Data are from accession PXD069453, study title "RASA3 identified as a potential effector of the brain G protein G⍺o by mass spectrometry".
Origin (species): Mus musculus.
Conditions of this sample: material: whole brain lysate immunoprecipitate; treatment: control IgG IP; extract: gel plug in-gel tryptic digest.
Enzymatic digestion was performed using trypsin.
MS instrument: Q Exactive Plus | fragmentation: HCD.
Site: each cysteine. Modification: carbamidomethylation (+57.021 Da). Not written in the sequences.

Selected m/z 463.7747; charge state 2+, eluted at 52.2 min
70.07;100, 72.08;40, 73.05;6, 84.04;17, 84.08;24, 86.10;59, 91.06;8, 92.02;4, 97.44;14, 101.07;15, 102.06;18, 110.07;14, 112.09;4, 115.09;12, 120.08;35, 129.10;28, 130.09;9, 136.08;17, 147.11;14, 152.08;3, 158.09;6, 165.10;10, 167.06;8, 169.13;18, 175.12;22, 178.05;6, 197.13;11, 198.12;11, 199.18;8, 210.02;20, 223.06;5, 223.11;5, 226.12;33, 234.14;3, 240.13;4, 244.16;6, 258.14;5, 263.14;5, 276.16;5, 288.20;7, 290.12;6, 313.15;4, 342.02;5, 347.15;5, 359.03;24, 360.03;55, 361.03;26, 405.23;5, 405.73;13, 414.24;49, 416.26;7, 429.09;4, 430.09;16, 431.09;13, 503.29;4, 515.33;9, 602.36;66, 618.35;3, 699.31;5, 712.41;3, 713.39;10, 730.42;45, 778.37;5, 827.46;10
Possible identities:
#1 VPQSVQIR | 99%
Formula: C40H71N13O12
Error: +0.4 ppm
Bonds covered: 7 of 7
Source protein: Rho GTPase-activating protein 21 (Arhgap21, Q6DFV3)
Position in protein: 442-449
Peak annotations:
m/z 70.07: Imm-P
m/z 72.08: Imm-V
m/z 84.04: Imm-Q-NH3
m/z 86.10: Imm-L/I
m/z 101.07: Imm-Q
m/z 112.09: Imm-R-NH3
m/z 158.09: y1-NH3
m/z 169.13: a2
m/z 175.12: y1
m/z 197.13: b2
m/z 198.12: int(PQ-CO)
m/z 226.12: int(PQ)
m/z 288.20: y2
m/z 313.15: int(PQS)
m/z 405.23: y7-H2O 2+
m/z 405.73: y7-NH3 2+
m/z 414.24: y7 2+
m/z 416.26: y3
m/z 515.33: y4
m/z 602.36: y5
m/z 712.41: y6-H2O
m/z 713.39: y6-NH3
m/z 730.42: y6